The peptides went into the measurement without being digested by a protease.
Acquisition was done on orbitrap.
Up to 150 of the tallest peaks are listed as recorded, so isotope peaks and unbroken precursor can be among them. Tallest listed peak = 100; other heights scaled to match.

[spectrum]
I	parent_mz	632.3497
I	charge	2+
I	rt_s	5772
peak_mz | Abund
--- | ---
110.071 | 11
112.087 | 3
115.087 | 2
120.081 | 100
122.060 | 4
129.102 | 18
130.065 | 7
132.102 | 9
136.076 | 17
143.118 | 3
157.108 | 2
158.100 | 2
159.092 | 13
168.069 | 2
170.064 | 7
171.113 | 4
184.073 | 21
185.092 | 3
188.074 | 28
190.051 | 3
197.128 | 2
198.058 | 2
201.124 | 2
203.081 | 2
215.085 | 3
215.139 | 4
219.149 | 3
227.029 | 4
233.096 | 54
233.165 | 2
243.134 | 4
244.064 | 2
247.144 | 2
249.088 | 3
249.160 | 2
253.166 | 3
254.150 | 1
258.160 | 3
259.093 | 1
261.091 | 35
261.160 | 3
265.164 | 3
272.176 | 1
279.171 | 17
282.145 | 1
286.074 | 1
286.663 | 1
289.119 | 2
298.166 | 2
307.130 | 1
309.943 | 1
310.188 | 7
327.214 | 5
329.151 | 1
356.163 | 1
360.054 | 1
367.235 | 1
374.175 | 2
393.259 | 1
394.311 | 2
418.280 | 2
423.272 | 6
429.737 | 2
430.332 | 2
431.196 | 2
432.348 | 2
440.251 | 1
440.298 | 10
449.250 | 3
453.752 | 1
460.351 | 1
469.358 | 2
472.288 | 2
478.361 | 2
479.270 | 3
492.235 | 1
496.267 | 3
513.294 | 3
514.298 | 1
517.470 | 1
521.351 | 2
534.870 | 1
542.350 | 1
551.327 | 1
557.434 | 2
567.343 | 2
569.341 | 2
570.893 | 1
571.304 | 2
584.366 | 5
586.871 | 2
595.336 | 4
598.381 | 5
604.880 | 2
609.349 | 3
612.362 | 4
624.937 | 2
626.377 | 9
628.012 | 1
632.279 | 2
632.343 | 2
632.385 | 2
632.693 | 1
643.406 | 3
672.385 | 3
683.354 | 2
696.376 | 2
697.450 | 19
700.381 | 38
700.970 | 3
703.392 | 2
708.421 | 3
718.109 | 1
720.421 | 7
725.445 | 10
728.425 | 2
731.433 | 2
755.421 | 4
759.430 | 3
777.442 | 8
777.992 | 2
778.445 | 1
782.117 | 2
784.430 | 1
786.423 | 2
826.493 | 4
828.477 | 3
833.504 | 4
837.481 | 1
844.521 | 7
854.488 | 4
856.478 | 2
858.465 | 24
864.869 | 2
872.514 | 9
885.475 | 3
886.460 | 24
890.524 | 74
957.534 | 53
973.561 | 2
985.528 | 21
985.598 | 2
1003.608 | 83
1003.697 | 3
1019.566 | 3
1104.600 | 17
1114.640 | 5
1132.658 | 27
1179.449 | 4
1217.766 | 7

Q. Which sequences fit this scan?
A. MELGLRWVFL [very strong, 99%]

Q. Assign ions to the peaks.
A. 120.081 is Imm-F; 1003.608 is y8; 890.524 is y7; 233.096 is a2; 957.534 is a8; 700.381 is b6; 261.091 is b2; 1132.658 is y9; 858.465 is a7; 886.460 is b7; 985.528 is b8; 279.171 is y2; 159.092 is Imm-W; 440.298 is internal-LGLR; 132.102 is y1; 720.421 is y5; 1114.640 is y9-H2O; 327.214 is internal-GLR; 833.504 is y6; 171.113 is internal-LG; 215.139 is internal-EL-CO; 243.134 is internal-EL; 672.385 is a6; 143.118 is internal-LG-CO; 112.087 is Imm-R-NH3; 513.294 is internal-GLRW; 219.149 is internal-VF-CO; 261.160 is y2-H2O; 703.392 is y5-NH3; 374.175 is b3; 247.144 is internal-VF; 431.196 is b4; 683.354 is b6-NH3; 356.163 is b3-H2O; 514.298 is internal-GLRW M+1

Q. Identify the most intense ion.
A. m/z 120.081 is assigned as Imm-F, that is, the immonium ion of phenylalanine.